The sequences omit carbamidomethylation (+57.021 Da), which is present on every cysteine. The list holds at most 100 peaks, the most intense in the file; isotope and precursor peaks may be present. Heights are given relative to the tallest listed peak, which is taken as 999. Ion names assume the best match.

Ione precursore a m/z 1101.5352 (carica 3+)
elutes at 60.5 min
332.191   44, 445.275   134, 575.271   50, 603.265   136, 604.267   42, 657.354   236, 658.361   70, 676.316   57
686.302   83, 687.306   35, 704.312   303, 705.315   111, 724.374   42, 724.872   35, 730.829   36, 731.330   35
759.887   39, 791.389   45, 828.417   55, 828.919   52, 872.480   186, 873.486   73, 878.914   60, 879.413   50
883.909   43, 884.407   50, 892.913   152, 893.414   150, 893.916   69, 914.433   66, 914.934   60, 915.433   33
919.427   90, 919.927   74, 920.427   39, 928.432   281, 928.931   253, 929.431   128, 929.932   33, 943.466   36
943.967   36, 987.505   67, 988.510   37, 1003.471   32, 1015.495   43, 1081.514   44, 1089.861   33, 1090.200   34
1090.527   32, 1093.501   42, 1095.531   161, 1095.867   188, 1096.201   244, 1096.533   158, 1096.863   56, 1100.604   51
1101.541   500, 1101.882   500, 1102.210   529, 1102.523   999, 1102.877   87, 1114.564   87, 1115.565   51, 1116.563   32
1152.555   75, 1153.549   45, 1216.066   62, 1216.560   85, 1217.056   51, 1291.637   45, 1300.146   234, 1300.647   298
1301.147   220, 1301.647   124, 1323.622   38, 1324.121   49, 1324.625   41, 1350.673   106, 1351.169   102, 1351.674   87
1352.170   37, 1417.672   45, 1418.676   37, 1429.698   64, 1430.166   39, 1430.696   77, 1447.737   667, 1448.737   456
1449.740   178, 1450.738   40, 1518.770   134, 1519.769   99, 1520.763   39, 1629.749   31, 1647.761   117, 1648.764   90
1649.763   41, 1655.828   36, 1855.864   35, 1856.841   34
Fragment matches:
y3 +GQK 332.191
y4 +L 445.275
y6 +PD 657.354
y8 +SK 872.480
y9 +D 987.505
y12 +SYI 1350.673
y13 +P 1447.737
y13++ 724.374
y14 +A 1518.770
y14++ 759.887
y15 +H 1655.828
y15++ 828.417
y17++ +TE 943.466
y24++ 1300.146
b6 603.265
b7 +T 704.312
b10 +PTL 1015.495
b11 +V 1114.564
b14 +STD 1417.672
b16 +TE 1647.761
b17++ +H 892.913
b18 +A 1855.864
b18++ 928.432
b23++ 1216.066
b25++ +SK 1323.622
y13-NH3 1430.696
b7-H2O 686.302
b16-H2O 1629.749
b17-H2O++ 883.909
b18-H2O++ 919.427
a6 575.271
a7 676.316
precursor-H2O+++ 1095.531
b6 isotope 604.267
y6 isotope 658.361
b7-H2O isotope 687.306
b7 isotope 705.315
y13++ isotope 724.872
y15++ isotope 828.919
y8 isotope 873.486
b17-H2O++ isotope 884.407
b17++ isotope 893.414
b17++ 2nd isotope 893.916
b18-H2O++ isotope 919.927
b18-H2O++ 2nd isotope 920.427
b18++ isotope 928.931
b18++ 2nd isotope 929.431
b18++ 3rd isotope 929.932
y17++ isotope 943.967
y9 isotope 988.510
precursor-H2O+++ isotope 1095.867
precursor-H2O+++ 2nd isotope 1096.201
precursor-H2O+++ 3rd isotope 1096.533
b11 isotope 1115.565
b11 2nd isotope 1116.563
b23++ isotope 1216.560
b23++ 2nd isotope 1217.056
y24++ isotope 1300.647
y24++ 2nd isotope 1301.147
y24++ 3rd isotope 1301.647
b25++ isotope 1324.121
b25++ 2nd isotope 1324.625
y12 isotope 1351.674
b14 isotope 1418.676
y13 isotope 1448.737
y13 2nd isotope 1449.740
y13 3rd isotope 1450.738
y14 isotope 1519.769
y14 2nd isotope 1520.763
b16 isotope 1648.764
b16 2nd isotope 1649.763
First choice: GFGFGHTPTLVSTDTEHAPSYIDSKPDLGQK
Conf.: 99%
PTMs: none
Calculated monoisotopic mass: 3301.5891 Da
Bonds covered: 14 of 30
Neutral mass: 3301.584 Da

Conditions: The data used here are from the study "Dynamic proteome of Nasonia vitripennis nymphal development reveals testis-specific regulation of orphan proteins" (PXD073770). Sample species: Nasonia vitripennis. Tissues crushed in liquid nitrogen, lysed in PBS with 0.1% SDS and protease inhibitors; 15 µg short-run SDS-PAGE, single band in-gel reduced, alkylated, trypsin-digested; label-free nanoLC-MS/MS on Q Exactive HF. Digestion protease: trypsin. Instrument: Q Exactive HF.